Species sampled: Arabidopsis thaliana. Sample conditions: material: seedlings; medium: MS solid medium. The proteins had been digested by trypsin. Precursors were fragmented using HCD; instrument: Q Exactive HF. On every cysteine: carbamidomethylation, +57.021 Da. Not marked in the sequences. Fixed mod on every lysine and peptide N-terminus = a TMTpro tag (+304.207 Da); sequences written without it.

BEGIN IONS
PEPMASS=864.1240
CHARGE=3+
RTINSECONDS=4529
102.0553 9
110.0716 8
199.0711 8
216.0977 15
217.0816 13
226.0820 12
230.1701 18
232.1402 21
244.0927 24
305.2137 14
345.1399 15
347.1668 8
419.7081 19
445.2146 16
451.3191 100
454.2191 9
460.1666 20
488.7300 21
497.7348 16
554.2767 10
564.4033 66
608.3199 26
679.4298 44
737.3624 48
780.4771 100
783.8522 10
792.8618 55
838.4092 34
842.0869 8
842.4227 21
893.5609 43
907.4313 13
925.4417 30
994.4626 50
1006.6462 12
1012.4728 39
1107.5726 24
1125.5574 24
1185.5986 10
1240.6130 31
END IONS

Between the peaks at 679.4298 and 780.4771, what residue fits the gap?
The spacing comes out at 101.0473. That corresponds to threonine (T), residue mass 101.0477.

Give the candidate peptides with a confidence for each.
SSEETSSIDTNELITDLK, probability 0.99

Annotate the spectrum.
imm. E (102.06), int(SE-18) (199.07), int(TN) (216.10), int(SE) (217.08), int(NE-18) (226.08), int(NE) (244.09), cleaved tag (305.21), int(TNE) (345.14), y1 (451.32), int(DTNE) (460.17), y2 (564.40), b3 (608.32), y3 (679.43), b4 (737.36), y4 (780.48), b5 (838.41), y5 (893.56), b6-18 (907.43), b6 (925.44), b7-18 (994.46), y6 (1006.65), b7 (1012.47), b8 (1125.56)

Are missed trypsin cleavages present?
The peptide contains none.